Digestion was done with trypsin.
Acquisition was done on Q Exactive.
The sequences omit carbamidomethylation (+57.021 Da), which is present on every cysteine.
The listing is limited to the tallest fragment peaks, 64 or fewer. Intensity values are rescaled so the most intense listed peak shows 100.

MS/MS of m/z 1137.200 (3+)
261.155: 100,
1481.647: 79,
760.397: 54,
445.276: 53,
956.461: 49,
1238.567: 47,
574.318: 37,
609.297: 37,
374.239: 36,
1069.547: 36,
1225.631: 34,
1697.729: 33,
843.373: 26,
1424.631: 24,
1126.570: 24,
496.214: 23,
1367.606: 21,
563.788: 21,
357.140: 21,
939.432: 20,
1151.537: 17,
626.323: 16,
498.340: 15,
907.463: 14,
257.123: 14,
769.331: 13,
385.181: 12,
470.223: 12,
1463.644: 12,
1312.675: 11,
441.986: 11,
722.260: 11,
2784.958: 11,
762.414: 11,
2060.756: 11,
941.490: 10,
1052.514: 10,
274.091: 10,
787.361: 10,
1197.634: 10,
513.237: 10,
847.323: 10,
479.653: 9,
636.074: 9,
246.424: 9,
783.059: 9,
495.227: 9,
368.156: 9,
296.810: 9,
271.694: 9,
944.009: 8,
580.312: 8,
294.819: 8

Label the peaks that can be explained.
ion	m/z
y(3)	261.155
y(4)	374.239
y(5)	445.276
y(6)	574.318
y(7)	760.397
y(8)	907.463
y(10)	1151.537
y(11)	1238.567
y(12)	1367.606
y(13)	1424.631
y(14)	1481.647
y(16)	1697.729
b(3)	257.123
b(4)	385.181
b(5)	513.237
b(6)	626.323
b(8)	843.373
b(9)	956.461
b(10)	1069.547
b(11)	1126.570
b(12)	1225.631
b(13)	1312.675
y(14)-18	1463.644
b(4)-17	368.156
b(5)-18	495.227
b(5)-17	496.214
b(6)-17	609.297
b(7)-17	769.331
b(9)-17	939.432
b(10)-17	1052.514
a(12)	1197.634

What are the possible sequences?
QGAQQLCGILGVSASELSEGGESDEFWEALGGK - very high, 99%

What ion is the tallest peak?
m/z 261.155: y(3), the last 3 residues (GGK), charge 1+.